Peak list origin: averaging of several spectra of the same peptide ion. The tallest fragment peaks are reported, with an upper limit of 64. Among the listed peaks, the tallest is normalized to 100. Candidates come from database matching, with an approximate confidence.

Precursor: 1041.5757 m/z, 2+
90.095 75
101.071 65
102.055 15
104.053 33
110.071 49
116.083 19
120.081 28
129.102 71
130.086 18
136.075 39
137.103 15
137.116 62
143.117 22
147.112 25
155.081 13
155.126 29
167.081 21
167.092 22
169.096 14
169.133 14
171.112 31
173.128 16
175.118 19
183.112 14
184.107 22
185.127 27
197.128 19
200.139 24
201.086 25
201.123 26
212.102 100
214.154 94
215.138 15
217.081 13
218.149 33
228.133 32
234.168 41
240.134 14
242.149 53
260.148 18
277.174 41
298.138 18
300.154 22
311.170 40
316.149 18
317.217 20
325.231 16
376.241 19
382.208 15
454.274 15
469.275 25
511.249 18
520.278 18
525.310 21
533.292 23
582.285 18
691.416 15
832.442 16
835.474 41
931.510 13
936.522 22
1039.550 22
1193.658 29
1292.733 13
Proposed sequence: [+56.0262]-ALNLQDKQAIVAEVSEVAK (confidence 0.90)
PTMs: propionylation on the N-terminus
Chemical formula: C91H156N24O31
Monoisotopic mass: 2081.1368 Da
Source protein: Large ribosomal subunit protein uL10 (rplJ, P0A7J3)
Organism: Escherichia coli
Residues whose order the peaks leave open: A1-I10, A12-V14, S15-E16
Annotation:
ion	m/z
y1-H2O	129.102
immonium Q	101.071
y2	218.149
y2-NH3	201.123
y1	147.112
y2-H2O	200.139
y5	533.292
y3	317.217
y1-NH3	130.086
y8	832.442
immonium E	102.055
y9	931.510

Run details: The sample is from Escherichia coli. Fragmentation | HCD.